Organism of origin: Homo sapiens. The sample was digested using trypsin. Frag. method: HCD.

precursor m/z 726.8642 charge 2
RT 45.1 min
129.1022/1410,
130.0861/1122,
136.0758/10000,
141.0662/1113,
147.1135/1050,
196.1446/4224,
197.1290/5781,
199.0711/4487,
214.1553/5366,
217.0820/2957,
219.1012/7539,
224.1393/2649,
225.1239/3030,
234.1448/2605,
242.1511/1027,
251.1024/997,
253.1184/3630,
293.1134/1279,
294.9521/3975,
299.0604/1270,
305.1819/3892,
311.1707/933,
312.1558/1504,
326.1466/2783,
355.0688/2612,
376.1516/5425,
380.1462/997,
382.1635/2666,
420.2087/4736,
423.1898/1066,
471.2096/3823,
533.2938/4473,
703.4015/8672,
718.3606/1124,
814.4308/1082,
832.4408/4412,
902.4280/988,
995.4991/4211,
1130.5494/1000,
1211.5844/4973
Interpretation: QLSEYEGILDASK
Estimated probability: 99%
PTMs: none
Chemical formula: C63H101N15O24
Calculated monoisotopic mass: 1451.7144 Da
Precursor mass error: -0.4 ppm
Bond coverage: 9 of 12
Protein's organism: Homo sapiens
Neutral mass: 1451.714 Da
Order taken from the database: Q1-L2, S3-E4, G7-I8
Ions assigned:
129.1022	y1-H2O
130.0861	y1-NH3
136.0758	Imm-Y
147.1135	y1
199.0711	int(SE-H2O)
214.1553	a2
217.0820	int(SE)
224.1393	b2-H2O
225.1239	b2-NH3
234.1448	y2
242.1511	b2
293.1134	int(EY)
305.1819	y3
311.1707	b3-H2O
312.1558	b3-NH3
380.1462	int(SEY)
420.2087	y4
533.2938	y5
703.4015	y7
718.3606	p-NH3²⁺
814.4308	y8-H2O
832.4408	y8
902.4280	b8-H2O
995.4991	y9
1130.5494	b10-H2O
1211.5844	y11